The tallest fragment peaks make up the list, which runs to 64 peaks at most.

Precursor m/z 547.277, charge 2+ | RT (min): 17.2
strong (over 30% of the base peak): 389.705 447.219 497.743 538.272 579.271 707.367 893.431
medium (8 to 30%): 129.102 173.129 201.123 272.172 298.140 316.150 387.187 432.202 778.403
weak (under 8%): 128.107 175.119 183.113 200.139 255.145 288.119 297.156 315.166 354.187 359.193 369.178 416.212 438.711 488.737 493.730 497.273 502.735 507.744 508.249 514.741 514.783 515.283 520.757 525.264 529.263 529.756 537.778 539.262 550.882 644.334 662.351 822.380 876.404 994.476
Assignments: y1 +R 175.119 | y2 +P 272.172 | y3 +C[+57.0215] 432.202 | y4 +F 579.271 | y5 +K 707.367 | y5 2+ 354.187 | y6 +A 778.403 | y6 2+ 389.705 | y7 +D 893.431 | y7 2+ 447.219 | y8 +T 994.476 | y8 2+ 497.743 | b2 +VT 201.123 | b3 +D 316.150 | b4 +A 387.187 | b5 +K 515.283 | b6 +F 662.351 | b7 +C[+57.0215] 822.380 | y2-NH3 255.145 | y7-NH3 876.404 | y8-H2O 2+ 488.737 | b2-H2O 183.113 | b3-H2O 298.140 | b4-H2O 369.178 | b5-H2O 497.273 | b6-H2O 644.334 | a2 173.129 | a4 359.193 | parent-H2O 2+ 538.272 | int AK 200.139 | int TDA 288.119 | int DAK 315.166 | int TDAK 416.212
Proposed peptides:
1) VTDAKFC[+57.0215]PR (99%)
Mods: carbamidomethylation on C7; Calculated mass: 1092.5386 Da; Bonds covered: 8 of 8; Stretches of unproven order: none

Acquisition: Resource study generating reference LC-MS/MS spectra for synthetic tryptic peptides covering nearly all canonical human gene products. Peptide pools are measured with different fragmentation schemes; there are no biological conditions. Sample details: run type: standard. The experiment used HCD for fragmentation. These are synthetic peptides, not a digest.